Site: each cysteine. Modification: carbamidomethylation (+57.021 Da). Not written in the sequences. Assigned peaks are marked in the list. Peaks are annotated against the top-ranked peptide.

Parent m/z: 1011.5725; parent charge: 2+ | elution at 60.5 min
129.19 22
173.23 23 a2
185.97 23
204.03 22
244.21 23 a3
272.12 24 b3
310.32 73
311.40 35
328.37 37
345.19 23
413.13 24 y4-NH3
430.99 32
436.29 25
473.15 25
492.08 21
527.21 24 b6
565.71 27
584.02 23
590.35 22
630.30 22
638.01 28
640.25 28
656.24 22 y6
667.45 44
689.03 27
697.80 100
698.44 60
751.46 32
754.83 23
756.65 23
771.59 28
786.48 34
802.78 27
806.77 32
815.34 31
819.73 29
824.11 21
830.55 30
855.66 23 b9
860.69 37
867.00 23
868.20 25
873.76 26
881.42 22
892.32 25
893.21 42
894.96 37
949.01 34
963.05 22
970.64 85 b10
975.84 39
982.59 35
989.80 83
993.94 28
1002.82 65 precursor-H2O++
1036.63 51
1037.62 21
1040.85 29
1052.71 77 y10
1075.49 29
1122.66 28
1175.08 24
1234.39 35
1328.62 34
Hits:
#1 SLAPASATRDPTVVLLTPGR, high
PTMs: none; Chemical formula: C88H152N26O28; Calculated monoisotopic mass: 2021.1269 Da; Precursor error: +1.7 ppm; Cleavages seen: 5 of 19; Protein: Circularly permuted type 2 ATP-grasp protein (BK022_10335, A0A1S1P613); Position in protein: 212-231; Species: Methylorubrum extorquens; Precursor neutral mass: 2021.130 Da

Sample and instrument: Organism(s): Methylorubrum extorquens PA1. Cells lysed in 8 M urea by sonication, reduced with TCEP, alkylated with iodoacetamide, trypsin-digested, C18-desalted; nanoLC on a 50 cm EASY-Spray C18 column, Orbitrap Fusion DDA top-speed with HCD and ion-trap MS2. Sample conditions: strain: PA1; material: bacterial cells; setting: in planta (Arabidopsis thaliana phyllosphere). Enzyme used for proteolysis: trypsin. Mass spectrometer: Orbitrap Fusion. Fragmentation method: HCD. Fragments were measured at unit resolution, so match them within 0.5 m/z.